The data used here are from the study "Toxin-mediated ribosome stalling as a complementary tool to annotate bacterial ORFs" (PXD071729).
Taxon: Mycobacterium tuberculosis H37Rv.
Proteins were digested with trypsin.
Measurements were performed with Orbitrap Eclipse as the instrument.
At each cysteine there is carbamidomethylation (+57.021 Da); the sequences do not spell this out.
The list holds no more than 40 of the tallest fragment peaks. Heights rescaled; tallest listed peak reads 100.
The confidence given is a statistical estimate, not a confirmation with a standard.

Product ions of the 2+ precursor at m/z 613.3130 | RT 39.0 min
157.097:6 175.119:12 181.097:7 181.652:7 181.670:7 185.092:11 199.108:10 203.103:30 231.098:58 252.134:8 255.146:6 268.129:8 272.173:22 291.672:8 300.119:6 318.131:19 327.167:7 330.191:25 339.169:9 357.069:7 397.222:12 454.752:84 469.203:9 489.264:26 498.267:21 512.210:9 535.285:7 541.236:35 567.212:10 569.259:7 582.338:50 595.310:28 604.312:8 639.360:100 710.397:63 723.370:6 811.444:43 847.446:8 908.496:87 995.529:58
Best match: TESPTAGPGGVPR [99%]
Monoisotopic mass: 1224.6099 Da
Precursor mass error: +1.3 ppm
Bonds covered: 8 of 12
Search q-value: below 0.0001
Taxon: Mycobacterium tuberculosis
Residues the ladder does not order: T1-E2, P8-V11
Identified fragments: y(1) 175.12; y(2) 272.17; y(6) 582.34; y(6)++ 291.67; y(7) 639.36; y(8) 710.40; y(9) 811.44; y(10) 908.50; y(10)++ 454.75; y(11) 995.53; y(11)++ 498.27; b(2) 231.10; b(3) 318.13; y(2)-NH3 255.15; y(9)-H2O++ 397.22; y(11)-H2O++ 489.26; b(3)-H2O 300.12; b(6)-H2O 569.26; a(2) 203.10; p-H2O++ 604.31; internal-GV 157.10; internal-PT-H2O 181.10; internal-SP 185.09; internal-PT 199.11; internal-PTAG 327.17